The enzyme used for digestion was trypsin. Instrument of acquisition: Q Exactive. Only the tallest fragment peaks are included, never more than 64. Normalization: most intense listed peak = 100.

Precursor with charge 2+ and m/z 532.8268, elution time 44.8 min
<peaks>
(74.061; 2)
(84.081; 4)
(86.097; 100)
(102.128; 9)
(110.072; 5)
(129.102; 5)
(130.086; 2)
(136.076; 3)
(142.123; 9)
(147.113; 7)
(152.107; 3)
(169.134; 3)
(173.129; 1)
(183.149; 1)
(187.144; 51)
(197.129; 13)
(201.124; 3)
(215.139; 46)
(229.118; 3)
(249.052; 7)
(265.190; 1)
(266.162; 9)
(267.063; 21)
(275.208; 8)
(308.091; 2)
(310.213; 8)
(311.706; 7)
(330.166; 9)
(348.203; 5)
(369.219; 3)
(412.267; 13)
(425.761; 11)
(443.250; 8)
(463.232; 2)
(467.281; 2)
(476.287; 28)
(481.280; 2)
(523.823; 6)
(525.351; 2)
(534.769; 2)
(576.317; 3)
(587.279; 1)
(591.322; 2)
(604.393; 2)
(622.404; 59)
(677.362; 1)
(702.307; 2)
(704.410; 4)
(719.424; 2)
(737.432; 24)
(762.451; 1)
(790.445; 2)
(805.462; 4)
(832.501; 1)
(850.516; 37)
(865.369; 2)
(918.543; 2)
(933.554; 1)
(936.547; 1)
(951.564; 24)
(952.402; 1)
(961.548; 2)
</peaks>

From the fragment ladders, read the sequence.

For precursor m/z 532.8268 and charge 2+: neutral mass 1063.639 Da.

y series, C-terminal end first, starting from the mass of water plus a proton (19.018):
y1 147.113: +128.095 = K
y2 275.208: +128.095 = K
y3 412.267: +137.059 = H
y4 525.351: +113.084 = L/I
y5 622.404: +97.053 = P
y6 737.432: +115.028 = D
y7 850.516: +113.084 = L/I
y8 951.564: +101.048 = T
From: last y ion; to: whole peptide (MH+); difference: 113.08 = L/I

The b ions, taken from the N-terminus, build up from a proton (1.007):
b2 215.139: +214.132 = a gap that fits L/I + T (order open)
b4 443.250: +228.111 = a gap that fits D + L/I, or E + V, or M + P (order open)
b? 790.445: +347.195 = a gap (residues unknown)
b? 918.543: +128.098 = K
The whole peptide (MH+ - H2O) lies 128.09 above the last b ion, matching K

Spectrum assigned to ITLDPIHKK (calc. 1063.639 Da). The ladders do not distinguish L from I.

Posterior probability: 99%
Matched peaks:
* 147.113 = y1
* 275.208 = y2
* 412.267 = y3
* 525.351 = y4
* 622.404 = y5
* 311.706 = y5++
* 737.432 = y6
* 369.219 = y6++
* 850.516 = y7
* 425.761 = y7++
* 951.564 = y8
* 476.287 = y8++
* 215.139 = b2
* 443.250 = b4
* 790.445 = b7
* 918.543 = b8
* 129.102 = y1-H2O
* 130.086 = y1-NH3
* 719.424 = y6-H2O
* 832.501 = y7-H2O
* 933.554 = y8-H2O
* 467.281 = y8-H2O++
* 197.129 = b2-H2O
* 310.213 = b3-H2O
* 187.144 = a2
* 762.451 = a7
* 523.823 = precursor-H2O++
* 201.124 = int. LD-CO
* 229.118 = int. LD
* 266.162 = int. HK
* 330.166 = int. TLD
* 348.203 = int. PIH
* 463.232 = int. DPIH
* 74.061 = imm. T
* 84.081 = imm. K-NH3
* 86.097 = imm. L/I
* 110.072 = imm. H